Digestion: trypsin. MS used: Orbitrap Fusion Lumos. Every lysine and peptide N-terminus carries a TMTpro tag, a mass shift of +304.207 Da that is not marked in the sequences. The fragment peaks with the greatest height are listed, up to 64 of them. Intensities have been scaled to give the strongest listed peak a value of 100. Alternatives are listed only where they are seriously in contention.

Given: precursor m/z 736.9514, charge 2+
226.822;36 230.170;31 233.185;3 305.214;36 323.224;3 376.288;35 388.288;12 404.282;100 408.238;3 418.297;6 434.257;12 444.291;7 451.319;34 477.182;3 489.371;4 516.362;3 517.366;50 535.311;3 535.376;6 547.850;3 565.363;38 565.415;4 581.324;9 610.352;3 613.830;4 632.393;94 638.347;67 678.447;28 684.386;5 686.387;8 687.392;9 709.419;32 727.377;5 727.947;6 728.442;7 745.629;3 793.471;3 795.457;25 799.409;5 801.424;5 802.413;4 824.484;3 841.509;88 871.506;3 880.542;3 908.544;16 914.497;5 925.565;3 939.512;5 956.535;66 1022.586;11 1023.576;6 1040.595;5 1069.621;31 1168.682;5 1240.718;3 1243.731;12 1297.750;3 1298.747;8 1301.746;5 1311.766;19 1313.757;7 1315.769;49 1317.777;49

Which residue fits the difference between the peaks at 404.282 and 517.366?
The separation is 113.084, consistent with leucine or isoleucine (L/I) at residue mass 113.084.

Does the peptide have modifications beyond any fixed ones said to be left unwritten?
Yes, the peptide bears deamidation on N3.

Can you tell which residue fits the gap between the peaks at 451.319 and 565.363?
Here the gap is 114.044, a match for asparagine (N) with its residue mass of 114.043.

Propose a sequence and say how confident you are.
VIN[Deamidated]YLNK 99%

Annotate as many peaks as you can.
[(451.319, "y1"), (565.363, "y2"), (678.447, "y3"), (841.509, "y4"), (956.535, "y5"), (1069.621, "y6"), (535.311, "y6 2+"), (404.282, "b1"), (517.366, "b2"), (632.393, "b3"), (795.457, "b4"), (908.544, "b5"), (1022.586, "b6"), (824.484, "y4-NH3"), (939.512, "y5-NH3"), (376.288, "a1"), (489.371, "a2"), (880.542, "a5"), (727.947, "p-H2O 2+"), (728.442, "p-NH3 2+"), (305.214, "tag ion")]

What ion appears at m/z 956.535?
m/z 956.535 is y5: the last 5 residues (NYLNK), charge 1+.